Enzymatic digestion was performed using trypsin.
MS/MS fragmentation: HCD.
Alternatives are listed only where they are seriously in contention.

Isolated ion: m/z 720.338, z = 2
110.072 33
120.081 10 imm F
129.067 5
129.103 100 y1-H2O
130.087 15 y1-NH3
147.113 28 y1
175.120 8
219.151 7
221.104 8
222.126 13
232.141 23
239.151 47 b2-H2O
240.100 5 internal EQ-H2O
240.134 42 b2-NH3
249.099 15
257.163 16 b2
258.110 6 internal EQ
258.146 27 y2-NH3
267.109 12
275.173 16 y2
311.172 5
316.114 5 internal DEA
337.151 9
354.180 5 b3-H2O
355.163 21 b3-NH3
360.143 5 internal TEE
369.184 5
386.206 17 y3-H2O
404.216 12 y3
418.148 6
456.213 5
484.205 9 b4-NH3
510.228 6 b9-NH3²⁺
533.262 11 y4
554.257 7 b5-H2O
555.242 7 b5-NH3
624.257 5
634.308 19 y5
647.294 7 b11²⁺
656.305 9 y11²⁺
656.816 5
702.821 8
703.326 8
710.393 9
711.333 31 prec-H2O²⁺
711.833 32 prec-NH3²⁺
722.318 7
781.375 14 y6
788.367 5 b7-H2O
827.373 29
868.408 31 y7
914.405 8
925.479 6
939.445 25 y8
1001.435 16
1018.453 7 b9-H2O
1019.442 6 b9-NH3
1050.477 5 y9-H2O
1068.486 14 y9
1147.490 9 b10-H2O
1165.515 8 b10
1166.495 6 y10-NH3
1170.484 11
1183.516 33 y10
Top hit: QKDEASFTEEQK (near certain)
Calculated mass: 1438.6576 Da
Precursor neutral mass: 1438.661 Da
Order not shown by the fragments: none